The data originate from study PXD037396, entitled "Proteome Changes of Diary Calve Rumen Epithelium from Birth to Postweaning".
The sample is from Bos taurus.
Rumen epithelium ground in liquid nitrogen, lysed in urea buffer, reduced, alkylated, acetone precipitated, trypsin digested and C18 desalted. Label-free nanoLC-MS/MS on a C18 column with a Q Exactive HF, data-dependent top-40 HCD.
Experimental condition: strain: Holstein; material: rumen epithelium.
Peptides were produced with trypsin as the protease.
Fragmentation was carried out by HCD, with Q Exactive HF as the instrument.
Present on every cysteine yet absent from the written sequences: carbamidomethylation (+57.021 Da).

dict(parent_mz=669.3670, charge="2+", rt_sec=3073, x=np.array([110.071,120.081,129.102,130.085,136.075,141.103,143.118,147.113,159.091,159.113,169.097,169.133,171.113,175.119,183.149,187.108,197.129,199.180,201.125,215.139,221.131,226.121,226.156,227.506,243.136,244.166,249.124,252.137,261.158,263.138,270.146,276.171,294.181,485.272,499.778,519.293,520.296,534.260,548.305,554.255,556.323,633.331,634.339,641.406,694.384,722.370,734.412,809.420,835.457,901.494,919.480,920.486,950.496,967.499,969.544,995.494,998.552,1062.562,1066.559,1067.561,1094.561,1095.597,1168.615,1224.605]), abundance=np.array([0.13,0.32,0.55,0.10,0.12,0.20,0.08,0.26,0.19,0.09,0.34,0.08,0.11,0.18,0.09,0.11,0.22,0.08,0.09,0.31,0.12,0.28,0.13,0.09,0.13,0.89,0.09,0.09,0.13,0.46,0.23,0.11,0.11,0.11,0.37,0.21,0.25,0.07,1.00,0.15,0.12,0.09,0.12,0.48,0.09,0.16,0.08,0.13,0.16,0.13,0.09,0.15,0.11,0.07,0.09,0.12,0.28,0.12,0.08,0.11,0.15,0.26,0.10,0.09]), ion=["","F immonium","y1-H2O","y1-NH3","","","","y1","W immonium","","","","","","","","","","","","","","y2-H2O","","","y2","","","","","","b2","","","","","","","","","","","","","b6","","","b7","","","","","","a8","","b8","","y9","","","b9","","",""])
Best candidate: KFTFGLDWVPK (0.99)
PTMs: none | Formula: C67H96N14O15 | Calculated monoisotopic mass: 1336.7180 Da | Intensity explained: 27% | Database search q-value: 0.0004 | Precursor neutral mass: 1336.719 Da | Stretches of unproven order: K1-F2, T3-L6